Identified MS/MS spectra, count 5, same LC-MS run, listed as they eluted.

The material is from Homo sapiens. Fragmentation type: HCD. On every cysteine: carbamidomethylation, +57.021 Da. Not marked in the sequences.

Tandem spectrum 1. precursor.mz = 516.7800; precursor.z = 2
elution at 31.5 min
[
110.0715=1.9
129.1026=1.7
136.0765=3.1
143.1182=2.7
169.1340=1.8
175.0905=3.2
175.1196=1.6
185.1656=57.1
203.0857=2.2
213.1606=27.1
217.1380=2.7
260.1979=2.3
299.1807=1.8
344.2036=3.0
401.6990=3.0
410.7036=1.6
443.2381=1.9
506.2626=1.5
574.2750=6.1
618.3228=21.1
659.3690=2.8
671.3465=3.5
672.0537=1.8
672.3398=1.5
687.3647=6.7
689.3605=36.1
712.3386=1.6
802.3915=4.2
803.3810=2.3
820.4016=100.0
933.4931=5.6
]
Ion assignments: y5 at 618.32, y6 +A at 689.36, y7 +M at 820.40, y7(2+) at 410.70, y8 +I at 933.49, b2 +VI at 213.16, b3 +M at 344.20, y6-18 at 671.35, y6-17 at 672.34, y7-18 at 802.39, y7-17 at 803.38, y7-18(2+) at 401.70, a2 at 185.17, int. MA-28 at 175.09, int. MA at 203.09, int. ATNR at 443.24
Interpretation: VIMATNRID
Estimated probability: 99%
Other candidates: none close
Theoretical neutral mass: 1031.5434 Da | Precursor error: +2.0 ppm | Precursor neutral mass: 1031.545 Da

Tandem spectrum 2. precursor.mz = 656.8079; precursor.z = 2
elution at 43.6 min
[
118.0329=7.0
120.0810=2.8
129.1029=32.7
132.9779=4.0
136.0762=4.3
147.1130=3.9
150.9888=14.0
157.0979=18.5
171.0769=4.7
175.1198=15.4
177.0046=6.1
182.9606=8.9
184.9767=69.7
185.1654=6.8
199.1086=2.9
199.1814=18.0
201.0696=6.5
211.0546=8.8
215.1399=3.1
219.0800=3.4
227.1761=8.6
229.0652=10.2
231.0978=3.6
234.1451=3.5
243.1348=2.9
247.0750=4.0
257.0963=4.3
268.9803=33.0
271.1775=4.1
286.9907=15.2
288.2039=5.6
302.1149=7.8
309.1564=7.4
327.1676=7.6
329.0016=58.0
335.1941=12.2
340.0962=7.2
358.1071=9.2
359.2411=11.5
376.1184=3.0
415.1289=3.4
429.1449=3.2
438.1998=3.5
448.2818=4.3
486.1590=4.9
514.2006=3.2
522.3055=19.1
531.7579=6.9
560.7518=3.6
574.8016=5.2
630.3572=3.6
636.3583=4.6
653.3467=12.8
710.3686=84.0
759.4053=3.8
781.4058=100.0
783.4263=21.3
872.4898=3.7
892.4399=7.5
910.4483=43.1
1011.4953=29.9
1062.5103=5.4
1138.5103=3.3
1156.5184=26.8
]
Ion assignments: y1 +R at 175.12, y2 +L at 288.20, y3 +A at 359.24, y4 +Y at 522.31, y5 +M at 653.35, y6 +G at 710.37, y7 +A at 781.41, y8 +E at 910.45, y9 +T at 1011.50, b2 +[+42.0106]-VC at 302.11, y2-17 at 271.18, y8-18 at 892.44, b4-18 at 514.20, int. TE at 231.10, imm. Y at 136.08
Interpretation: [+42.0106]-VCTEAGMYALR
Estimated probability: 99%
Other candidates: none close
Theoretical neutral mass: 1311.5951 Da | Precursor error: +4.6 ppm | Precursor neutral mass: 1311.601 Da

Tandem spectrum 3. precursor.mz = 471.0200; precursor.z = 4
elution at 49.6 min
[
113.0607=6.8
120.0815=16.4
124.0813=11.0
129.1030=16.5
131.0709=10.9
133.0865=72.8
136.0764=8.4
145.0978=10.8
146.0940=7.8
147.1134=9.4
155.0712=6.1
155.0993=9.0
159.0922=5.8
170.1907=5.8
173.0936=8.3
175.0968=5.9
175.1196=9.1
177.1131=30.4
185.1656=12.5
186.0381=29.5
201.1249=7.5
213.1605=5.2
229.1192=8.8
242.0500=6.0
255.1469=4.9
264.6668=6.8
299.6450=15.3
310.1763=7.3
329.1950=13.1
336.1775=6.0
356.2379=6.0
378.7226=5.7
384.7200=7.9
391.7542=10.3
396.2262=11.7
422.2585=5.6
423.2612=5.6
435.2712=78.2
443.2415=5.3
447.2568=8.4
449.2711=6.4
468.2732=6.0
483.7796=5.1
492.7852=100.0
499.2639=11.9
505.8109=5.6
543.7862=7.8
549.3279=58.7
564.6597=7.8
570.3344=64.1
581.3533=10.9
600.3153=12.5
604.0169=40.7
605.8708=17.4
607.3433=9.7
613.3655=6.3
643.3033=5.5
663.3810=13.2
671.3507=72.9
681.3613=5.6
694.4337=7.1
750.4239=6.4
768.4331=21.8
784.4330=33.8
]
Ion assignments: y1 +R at 175.12, y3 +PG at 329.20, y6(2+) +LLR at 356.24, y7(2+) +A at 391.75, y8(2+) +S at 435.27, y9(2+) +D at 492.79, y10(2+) +L at 549.33, y11(2+) +I at 605.87, y12(2+) +D at 663.38, y15(3+) +NRI at 570.33, y16(3+) +T at 604.02, b2 +AT at 173.09, b4 +NR at 443.24, b6 +ID at 671.35, b6(2+) at 336.18, b7 +I at 784.43, y4-17 at 468.27, y5-17 at 581.35, y6-17 at 694.43, y9-18(2+) at 483.78, b14-17(2+) at 768.43, a2 at 145.10, int. ID-28 at 201.12, int. ID at 229.12, int. NRID at 499.26
Interpretation: ATNRIDILDSALLRPGR
Estimated probability: 90%
Other candidates: none close
Theoretical neutral mass: 1880.0592 Da | Precursor error: -4.4 ppm | Precursor neutral mass: 1880.051 Da

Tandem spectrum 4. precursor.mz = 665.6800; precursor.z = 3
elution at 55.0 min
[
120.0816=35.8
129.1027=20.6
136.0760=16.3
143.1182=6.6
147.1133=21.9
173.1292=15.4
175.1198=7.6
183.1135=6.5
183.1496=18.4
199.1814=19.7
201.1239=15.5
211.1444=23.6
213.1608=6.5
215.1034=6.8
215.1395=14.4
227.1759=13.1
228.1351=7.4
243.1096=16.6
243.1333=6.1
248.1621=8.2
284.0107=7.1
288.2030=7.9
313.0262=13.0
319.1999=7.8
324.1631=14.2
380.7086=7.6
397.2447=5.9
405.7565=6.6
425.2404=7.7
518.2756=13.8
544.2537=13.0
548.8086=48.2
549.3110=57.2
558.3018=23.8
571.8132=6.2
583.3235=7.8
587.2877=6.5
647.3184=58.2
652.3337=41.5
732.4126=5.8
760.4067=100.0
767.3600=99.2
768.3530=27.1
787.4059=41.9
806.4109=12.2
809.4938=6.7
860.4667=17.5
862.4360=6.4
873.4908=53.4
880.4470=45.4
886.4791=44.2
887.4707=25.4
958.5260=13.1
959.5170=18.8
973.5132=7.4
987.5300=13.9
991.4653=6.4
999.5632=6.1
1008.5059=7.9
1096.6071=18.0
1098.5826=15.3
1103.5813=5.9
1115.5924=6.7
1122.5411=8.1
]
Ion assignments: y1 +K at 147.11, y2 +T at 248.16, y3 +A at 319.20, y6 +GFE at 652.33, y7 +D at 767.36, y8 +L at 880.45, y9 +Q at 1008.51, y10 +N at 1122.54, b4 at 518.28, b5 +E at 647.32, b5(2+) at 324.16, b6 +L at 760.41, b6(2+) at 380.71, b7 +L at 873.49, b8 +N at 987.53, b9 +Q at 1115.59, b9(2+) at 558.30, y1-18 at 129.10, y8-18 at 862.44, y14-17(2+) at 787.41, b5-64 at 583.32, b7-64 at 809.49, a6 at 732.41, int. LL-28 at 199.18, int. LE-28 at 215.14, int. LL at 227.18, int. LN at 228.14, int. NQ at 243.11, int. LE at 243.13, imm. F at 120.08
Interpretation: RTM[+15.9949]LELLNQLDGFEATK
Estimated probability: 99%
Other candidates: none close
Theoretical neutral mass: 1994.0143 Da | Precursor error: +1.9 ppm | Precursor neutral mass: 1994.018 Da

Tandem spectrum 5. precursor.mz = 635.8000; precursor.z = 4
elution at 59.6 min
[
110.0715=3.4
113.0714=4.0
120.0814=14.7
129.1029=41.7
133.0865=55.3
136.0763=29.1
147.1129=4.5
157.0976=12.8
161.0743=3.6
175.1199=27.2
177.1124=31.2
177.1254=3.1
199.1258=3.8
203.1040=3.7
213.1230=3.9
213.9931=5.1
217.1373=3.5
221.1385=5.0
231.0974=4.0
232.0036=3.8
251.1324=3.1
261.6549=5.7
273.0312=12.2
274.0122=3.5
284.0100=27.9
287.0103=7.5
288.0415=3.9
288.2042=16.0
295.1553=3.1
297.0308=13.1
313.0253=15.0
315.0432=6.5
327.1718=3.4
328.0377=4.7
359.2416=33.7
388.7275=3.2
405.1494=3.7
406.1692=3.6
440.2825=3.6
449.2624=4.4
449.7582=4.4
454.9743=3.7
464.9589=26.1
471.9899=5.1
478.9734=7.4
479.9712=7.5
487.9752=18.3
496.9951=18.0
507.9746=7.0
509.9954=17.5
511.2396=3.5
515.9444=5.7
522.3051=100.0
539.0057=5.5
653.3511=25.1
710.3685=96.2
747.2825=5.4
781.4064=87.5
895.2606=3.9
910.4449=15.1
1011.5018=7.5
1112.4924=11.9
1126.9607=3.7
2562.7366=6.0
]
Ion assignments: y1 +R at 175.12, y2 +L at 288.20, y3 +A at 359.24, y4 +Y at 522.31, y4(2+) at 261.65, y5 +M at 653.35, y6 +G at 710.37, y7 +A at 781.41, y8 +E at 910.44, y9 +T at 1011.50, int. GV-28 at 129.10, int. GV at 157.10, int. TE-28 at 203.10, int. TE at 231.10, imm. Y at 136.08
Interpretation: [+43.0058]-ELMPGASGAEVKGVCTEAGMYALR
Estimated probability: 90%
Other candidates: none close
Theoretical neutral mass: 2539.1869 Da | Precursor error: -6.3 ppm | Precursor neutral mass: 2539.171 Da